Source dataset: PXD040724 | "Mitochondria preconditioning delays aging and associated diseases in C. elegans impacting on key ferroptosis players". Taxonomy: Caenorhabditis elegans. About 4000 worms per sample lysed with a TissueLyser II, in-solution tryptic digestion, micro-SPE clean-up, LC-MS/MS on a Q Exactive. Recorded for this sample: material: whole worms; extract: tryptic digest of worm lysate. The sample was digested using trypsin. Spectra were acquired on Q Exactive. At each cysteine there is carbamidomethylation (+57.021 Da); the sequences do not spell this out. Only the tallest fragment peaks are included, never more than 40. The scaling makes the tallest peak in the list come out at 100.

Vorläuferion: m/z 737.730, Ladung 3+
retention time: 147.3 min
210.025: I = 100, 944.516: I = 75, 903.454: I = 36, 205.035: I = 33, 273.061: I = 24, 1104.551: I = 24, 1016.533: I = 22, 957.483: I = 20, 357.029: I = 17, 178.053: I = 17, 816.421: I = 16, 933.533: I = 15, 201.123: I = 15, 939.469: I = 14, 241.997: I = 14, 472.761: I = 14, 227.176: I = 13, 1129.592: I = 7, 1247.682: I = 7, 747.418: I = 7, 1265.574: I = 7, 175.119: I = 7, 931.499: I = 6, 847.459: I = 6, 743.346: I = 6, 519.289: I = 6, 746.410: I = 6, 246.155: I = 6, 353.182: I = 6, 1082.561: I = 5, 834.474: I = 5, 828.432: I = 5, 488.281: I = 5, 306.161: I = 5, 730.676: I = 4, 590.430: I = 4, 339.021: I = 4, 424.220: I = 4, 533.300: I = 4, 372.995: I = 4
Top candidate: QQLALNLDGELLSNDVEIAR (prob. 90%)
Modified residues: none; Formula: C94H159N27O34; Calculated mass: 2210.1543 Da; Matched intensity: 17%; Backbone bonds with an ion: 6 of 19; Taxon: Caenorhabditis elegans
Identified fragments: 175.12 [y1] | 246.16 [y2] | 353.18 [b3-NH3] | 424.22 [b4-NH3] | 488.28 [y4] | 816.42 [y7] | 903.45 [y8] | 1016.53 [y9]
Probable second peptide in the scan: DDRLGWLTFCPTNLGSTVR (3+), giving 519.29 [y5] | 743.35 [b6] | 746.41 [y7] | 847.46 [y8] | 944.52 [y9] | 957.48 [b8] | 1104.55 [b9]